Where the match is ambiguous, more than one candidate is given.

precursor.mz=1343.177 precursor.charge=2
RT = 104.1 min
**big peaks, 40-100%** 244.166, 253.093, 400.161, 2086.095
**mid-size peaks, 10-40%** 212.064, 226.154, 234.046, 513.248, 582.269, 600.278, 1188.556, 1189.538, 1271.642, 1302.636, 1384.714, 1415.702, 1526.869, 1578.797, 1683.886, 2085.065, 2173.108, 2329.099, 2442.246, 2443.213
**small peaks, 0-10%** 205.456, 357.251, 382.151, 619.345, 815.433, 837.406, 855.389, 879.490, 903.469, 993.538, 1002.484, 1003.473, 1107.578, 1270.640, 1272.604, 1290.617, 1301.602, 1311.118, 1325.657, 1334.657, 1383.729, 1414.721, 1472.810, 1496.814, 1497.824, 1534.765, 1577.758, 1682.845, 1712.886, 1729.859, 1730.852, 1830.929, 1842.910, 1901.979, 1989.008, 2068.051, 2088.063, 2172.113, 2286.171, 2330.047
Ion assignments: 244.166 = y2 +PK; 357.251 = y3 +I; 619.345 = y5 +FD; 879.490 = y7 +FL; 993.538 = y8 +N; 1271.642 = y10 +YN(deam); 1384.714 = y11 +L; 1497.824 = y12 +I; 1683.886 = y14 +GE; 1830.929 = y15 +F; 1901.979 = y16 +A; 1989.008 = y17 +S; 2086.095 = y18 +P; 2173.108 = y19 +S; 2286.171 = y20 +I; 253.093 = b2 +DH; 400.161 = b3 +F; 513.248 = b4 +I; 600.278 = b5 +S; 855.389 = b8 +PSA; 1002.484 = b9 +F; 1301.602 = b12 +GEI; 1414.721 = b13 +L; 1577.758 = b14 +Y; 2329.099 = b20; 226.154 = y2-H2O; 2068.051 = y18-H2O; 382.151 = b3-H2O; 582.269 = b5-H2O; 837.406 = b8-H2O; 1334.657 = p-NH3^2
Call: DHFISPSAFGEILYN(deam)NFLFDIPK
ID confidence: medium
Alternative assignments: DHFISPSAFGEILYNN(deam)FLFDIPK (very low)
Too few site-determining ions to place the modification firmly.
From protein: Activating signal cointegrator 1 complex subunit 2 (ASCC2, Q9H1I8); Location: 138-160; Protein's organism: Homo sapiens; Observed mass: 2684.339 Da

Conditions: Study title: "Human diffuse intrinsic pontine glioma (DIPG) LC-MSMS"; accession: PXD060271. The sample material stems from Homo sapiens. Sample conditions: material: cells; extract: anti-Flag immunoprecipitation. Digest: trypsin. MS instrument: Q Exactive HF | fragmentation: HCD.